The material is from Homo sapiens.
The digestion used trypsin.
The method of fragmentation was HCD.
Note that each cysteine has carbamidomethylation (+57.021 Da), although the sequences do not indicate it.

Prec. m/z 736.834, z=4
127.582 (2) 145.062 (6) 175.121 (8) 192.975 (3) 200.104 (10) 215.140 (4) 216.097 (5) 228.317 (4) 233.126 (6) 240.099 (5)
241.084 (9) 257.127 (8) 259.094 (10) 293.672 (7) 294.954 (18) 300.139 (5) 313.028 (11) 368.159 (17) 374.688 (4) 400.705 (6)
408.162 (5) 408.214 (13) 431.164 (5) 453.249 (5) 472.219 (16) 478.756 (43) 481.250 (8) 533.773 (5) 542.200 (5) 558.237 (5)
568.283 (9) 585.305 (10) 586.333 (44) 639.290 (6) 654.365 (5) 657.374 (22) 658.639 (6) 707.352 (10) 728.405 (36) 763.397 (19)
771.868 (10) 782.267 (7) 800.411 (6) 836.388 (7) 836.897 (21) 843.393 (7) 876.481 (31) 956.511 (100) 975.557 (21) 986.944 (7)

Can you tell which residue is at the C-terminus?
Arginine [R].

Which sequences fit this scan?
1. SGAQQLEEEGPM(+15.99)EEEEAQPMAAPEGKR - almost certain

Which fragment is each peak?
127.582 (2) [unassigned] 145.062 (6) [b2] 175.121 (8) [y1] 192.975 (3) [unassigned] 200.104 (10) [int(AQ)] 215.140 (4) [unassigned] 216.097 (5) [b3] 228.317 (4) [unassigned] 233.126 (6) [unassigned] 240.099 (5) [unassigned]
241.084 (9) [int(EE-H2O)] 257.127 (8) [int(QQ)] 259.094 (10) [int(EE)] 293.672 (7) [y5^2] 294.954 (18) [unassigned] 300.139 (5) [int(PMA)] 313.028 (11) [unassigned] 368.159 (17) [unassigned] 374.688 (4) [unassigned] 400.705 (6) [unassigned]
408.162 (5) [unassigned] 408.214 (13) [unassigned] 431.164 (5) [int(EGPM(+15.99))] 453.249 (5) [unassigned] 472.219 (16) [b5] 478.756 (43) [y9^2] 481.250 (8) [unassigned] 533.773 (5) [y10-H2O^2] 542.200 (5) [unassigned] 558.237 (5) [unassigned]
568.283 (9) [b6-NH3] 585.305 (10) [b6] 586.333 (44) [y5] 639.290 (6) [y17^3] 654.365 (5) [unassigned] 657.374 (22) [y6] 658.639 (6) [unassigned] 707.352 (10) [y13^2] 728.405 (36) [y7] 763.397 (19) [unassigned]
771.868 (10) [y14^2] 782.267 (7) [unassigned] 800.411 (6) [unassigned] 836.388 (7) [y15^2] 836.897 (21) [unassigned] 843.393 (7) [b8] 876.481 (31) [unassigned] 956.511 (100) [y9] 975.557 (21) [unassigned] 986.944 (7) [y18^2]

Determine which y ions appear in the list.
y1, y5, y6, y7, y9, y13, y14, y15, y17 and y18.

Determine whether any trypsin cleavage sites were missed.
The chain stayed uncut after K26, which makes 1.

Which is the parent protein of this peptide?
EP300-interacting inhibitor of differentiation 1 (EID1, Q9Y6B2), residues 47 to 73.